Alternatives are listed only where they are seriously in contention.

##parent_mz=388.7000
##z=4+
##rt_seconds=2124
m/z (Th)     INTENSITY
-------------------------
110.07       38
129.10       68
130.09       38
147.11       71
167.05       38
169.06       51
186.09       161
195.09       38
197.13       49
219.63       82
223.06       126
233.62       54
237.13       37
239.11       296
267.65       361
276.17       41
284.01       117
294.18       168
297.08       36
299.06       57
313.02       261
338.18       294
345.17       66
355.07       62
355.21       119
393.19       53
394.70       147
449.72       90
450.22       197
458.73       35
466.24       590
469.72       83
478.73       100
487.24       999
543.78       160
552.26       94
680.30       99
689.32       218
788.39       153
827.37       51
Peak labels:
* 110.07 = imm H
* 129.10 = y1-H2O
* 130.09 = y1-NH3
* 147.11 = y1
* 186.09 = int. GQ
* 233.62 = b4²⁺
* 237.13 = int. HV
* 239.11 = b2
* 276.17 = y2-H2O
* 294.18 = y2
* 338.18 = b3
* 345.17 = y5²⁺
* 394.70 = y6²⁺
* 449.72 = y7-H2O²⁺
* 450.22 = y7-NH3²⁺
* 458.73 = y7²⁺
* 466.24 = b4
* 478.73 = y8-NH3²⁺
* 487.24 = y8²⁺
* 543.78 = y9²⁺
* 552.26 = y4
* 689.32 = y5
* 788.39 = y6
Putative IDs: {"THVQIGQVHEEFK": "high, 99%"}
Calculated mass: 1550.7841 Da
Error: -8.5 ppm
Share of listed intensity explained: 71%
Source protein: F-BAR domain only protein 1 (FCHO1, O14526)
Position in protein: 225-237
Order taken from the database: T1-H2

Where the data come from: Sample source (organism): Homo sapiens. Fragmented using HCD.